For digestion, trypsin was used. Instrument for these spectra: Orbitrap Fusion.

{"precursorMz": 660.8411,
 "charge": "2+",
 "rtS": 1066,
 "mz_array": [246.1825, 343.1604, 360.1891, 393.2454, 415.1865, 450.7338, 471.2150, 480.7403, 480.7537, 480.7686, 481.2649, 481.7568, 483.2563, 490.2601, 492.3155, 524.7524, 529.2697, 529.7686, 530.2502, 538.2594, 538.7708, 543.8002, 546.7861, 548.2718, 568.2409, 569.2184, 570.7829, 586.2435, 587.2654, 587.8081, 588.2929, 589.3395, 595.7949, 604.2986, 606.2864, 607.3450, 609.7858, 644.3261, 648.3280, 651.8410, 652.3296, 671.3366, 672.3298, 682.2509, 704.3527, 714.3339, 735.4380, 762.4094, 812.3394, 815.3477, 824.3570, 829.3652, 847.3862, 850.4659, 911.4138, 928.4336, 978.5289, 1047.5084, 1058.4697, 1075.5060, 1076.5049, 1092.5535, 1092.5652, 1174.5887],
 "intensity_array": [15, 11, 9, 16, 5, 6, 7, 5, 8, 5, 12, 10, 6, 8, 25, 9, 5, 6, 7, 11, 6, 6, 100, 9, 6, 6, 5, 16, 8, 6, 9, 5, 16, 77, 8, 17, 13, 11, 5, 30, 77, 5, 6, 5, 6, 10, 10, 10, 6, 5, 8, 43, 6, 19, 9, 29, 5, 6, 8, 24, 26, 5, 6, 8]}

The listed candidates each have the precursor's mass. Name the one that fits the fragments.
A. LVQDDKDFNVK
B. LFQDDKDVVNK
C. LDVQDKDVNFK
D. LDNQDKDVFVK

LDNQDKDVFVK, listed as D.

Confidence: confident
What each peak is:
- y2, 246.1825
- y3, 393.2454
- y4, 492.3155
- y5, 607.3450
- y6, 735.4380
- y7, 850.4659
- y8, 978.5289
- y9, 1092.5652
- y9++, 546.7861
- y10++, 604.2986
- b3, 343.1604
- b4, 471.2150
- b5, 586.2435
- b6, 714.3339
- b7, 829.3652
- b7++, 415.1865
- b8, 928.4336
- b9, 1075.5060
- b9++, 538.2594
- y5-H2O, 589.3395
- y8-H2O++, 480.7537
- y10-NH3++, 595.7949
- b5-H2O, 568.2409
- b5-NH3, 569.2184
- b7-NH3, 812.3394
- b8-NH3, 911.4138
- b9-NH3, 1058.4697
- a9, 1047.5084
- p-H2O++, 651.8410
- p-NH3++, 652.3296
- b9 13C, 1076.5049